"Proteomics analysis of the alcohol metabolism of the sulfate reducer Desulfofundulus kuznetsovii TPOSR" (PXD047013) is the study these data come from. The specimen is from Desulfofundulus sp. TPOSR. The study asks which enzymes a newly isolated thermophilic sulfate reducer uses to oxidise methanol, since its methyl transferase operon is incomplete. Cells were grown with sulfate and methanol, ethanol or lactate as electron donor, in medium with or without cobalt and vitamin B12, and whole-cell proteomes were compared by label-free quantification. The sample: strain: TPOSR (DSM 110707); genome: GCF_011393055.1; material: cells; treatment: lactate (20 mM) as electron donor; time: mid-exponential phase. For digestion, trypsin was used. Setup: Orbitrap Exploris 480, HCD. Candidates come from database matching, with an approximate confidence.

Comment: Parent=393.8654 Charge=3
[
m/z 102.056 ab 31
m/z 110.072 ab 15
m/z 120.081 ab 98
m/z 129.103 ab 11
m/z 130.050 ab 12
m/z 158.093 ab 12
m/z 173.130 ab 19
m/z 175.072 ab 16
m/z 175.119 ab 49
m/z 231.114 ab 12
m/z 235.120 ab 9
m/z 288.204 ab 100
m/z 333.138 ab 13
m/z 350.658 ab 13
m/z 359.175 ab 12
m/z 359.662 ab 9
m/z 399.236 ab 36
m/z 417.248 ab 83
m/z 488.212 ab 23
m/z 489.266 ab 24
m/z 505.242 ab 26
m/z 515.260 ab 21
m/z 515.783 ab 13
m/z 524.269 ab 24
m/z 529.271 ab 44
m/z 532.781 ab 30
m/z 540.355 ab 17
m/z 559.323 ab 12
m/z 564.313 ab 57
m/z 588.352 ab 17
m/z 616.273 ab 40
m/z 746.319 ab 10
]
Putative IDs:
#1 DSREQFEIR 99%
Molecular formula: C49H78N16O18 | Calculated mass: 1178.5680 Da | Error: +5.4 ppm | Share of listed intensity explained: 70% | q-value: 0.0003 | From protein: Small ribosomal subunit protein uS10 (rpsJ, A0A1M6G7F8) | Residues: 60-68 | Neutral mass: 1178.574 Da | Order not fixed by the main ion series: R3-E4
Peak identities:
Imm-E 102.056
Imm-F 120.081
y1-NH3 158.093
a2 175.072
y1 175.119
y2 288.204
y3-H2O 399.236
y3 417.248
b4 488.212
y7++ 489.266
y8-NH3++ 524.269
y8++ 532.781
y4 564.313
b5 616.273
b6-NH3 746.319